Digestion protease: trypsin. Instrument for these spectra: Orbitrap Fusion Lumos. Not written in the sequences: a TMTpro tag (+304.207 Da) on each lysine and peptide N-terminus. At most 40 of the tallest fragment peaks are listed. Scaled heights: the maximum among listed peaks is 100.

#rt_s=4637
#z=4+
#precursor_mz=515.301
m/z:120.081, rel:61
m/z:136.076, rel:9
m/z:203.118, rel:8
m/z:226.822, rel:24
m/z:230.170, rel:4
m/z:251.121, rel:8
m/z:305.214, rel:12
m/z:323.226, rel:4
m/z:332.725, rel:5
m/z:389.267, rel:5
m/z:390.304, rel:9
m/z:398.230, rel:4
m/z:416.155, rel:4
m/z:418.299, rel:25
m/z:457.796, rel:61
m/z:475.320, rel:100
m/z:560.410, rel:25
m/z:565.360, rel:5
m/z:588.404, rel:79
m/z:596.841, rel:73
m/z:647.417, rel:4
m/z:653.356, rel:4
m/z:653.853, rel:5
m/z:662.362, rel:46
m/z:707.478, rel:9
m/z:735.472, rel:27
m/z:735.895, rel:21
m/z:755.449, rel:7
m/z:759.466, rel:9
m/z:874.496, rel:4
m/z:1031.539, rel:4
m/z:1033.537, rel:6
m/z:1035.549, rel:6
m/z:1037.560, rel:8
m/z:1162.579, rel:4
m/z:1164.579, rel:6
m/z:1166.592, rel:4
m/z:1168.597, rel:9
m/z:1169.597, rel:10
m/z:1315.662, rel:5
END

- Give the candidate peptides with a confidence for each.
  IGLFMYDHLGKR
Confidence: very high

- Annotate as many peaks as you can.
  332.725 -> y3^2, 389.267 -> y4^2, 457.796 -> y5^2, 596.841 -> y7^2, 398.230 -> y7^3, 662.362 -> y8^2, 735.895 -> y9^2, 418.299 -> b1, 475.320 -> b2, 588.404 -> b3, 735.472 -> b4, 647.417 -> y3-NH3, 653.356 -> y8-H2O^2, 653.853 -> y8-NH3^2, 390.304 -> a1, 560.410 -> a3, 707.478 -> a4, 416.155 -> internal YDH, 120.081 -> imm F, 136.076 -> imm Y, 305.214 -> cleaved tag

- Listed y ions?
  y3, y4, y5, y7, y8 and y9.

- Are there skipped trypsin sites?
  1 missed, following K11.

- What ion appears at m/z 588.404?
  m/z: 588.404 | Ion: b3 | Description: the first 3 residues (IGL), charge 1+

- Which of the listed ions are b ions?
  b1, b2, b3 and b4.